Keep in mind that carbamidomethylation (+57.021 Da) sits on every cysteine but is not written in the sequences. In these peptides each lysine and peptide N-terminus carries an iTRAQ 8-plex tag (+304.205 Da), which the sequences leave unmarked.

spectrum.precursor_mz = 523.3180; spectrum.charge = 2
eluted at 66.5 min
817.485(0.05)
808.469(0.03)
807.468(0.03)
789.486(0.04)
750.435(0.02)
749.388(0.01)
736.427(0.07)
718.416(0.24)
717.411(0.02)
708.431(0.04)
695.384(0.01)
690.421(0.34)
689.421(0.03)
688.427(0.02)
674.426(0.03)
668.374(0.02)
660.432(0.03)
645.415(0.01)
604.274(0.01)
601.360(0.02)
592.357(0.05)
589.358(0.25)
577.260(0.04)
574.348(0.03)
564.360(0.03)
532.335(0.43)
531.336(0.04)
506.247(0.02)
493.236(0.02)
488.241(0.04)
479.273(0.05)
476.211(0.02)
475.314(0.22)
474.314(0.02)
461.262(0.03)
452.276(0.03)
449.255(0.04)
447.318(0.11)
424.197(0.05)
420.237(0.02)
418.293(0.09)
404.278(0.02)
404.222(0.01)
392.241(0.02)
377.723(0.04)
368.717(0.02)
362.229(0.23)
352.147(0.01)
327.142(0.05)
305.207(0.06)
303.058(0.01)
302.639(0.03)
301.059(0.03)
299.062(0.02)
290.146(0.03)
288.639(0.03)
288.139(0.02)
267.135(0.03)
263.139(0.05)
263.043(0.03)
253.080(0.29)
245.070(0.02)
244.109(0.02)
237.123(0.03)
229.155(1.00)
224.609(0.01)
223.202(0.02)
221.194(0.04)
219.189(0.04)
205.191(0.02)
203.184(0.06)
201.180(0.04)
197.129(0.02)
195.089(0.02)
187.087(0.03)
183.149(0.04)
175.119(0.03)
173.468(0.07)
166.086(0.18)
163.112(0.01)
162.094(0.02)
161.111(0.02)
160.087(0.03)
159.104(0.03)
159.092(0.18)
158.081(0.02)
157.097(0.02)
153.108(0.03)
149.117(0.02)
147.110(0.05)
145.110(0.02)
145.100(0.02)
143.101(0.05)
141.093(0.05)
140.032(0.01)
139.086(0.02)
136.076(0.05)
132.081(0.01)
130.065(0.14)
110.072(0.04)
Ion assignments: y2 +PI 229.155 | b1 +G 362.229 | b2 +I 475.314 | b3 +G 532.335 | b4 +W 718.416 | b5 +V 817.485 | a2 447.318 | a4 690.421 | a5 789.486 | Imm-W 159.092
Rank 1: GIGWVPI, probability 40% or GIGWVPL, probability 40%

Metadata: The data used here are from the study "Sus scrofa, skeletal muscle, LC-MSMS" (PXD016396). The sample analysed here came from Sus scrofa domesticus. The sample: run type: fraction series; strain: Duroc x Landrace x Large White crossbred; material: longissimus dorsi skeletal muscle; multiplexed diets: control (1.31% lysine), lysine deficiency (0.83% lysine), lysine rescue, pooled reference; fraction: 8. The peptides result from digestion with trypsin. Mass spectrometer: Orbitrap Fusion. Fragmentation method: HCD.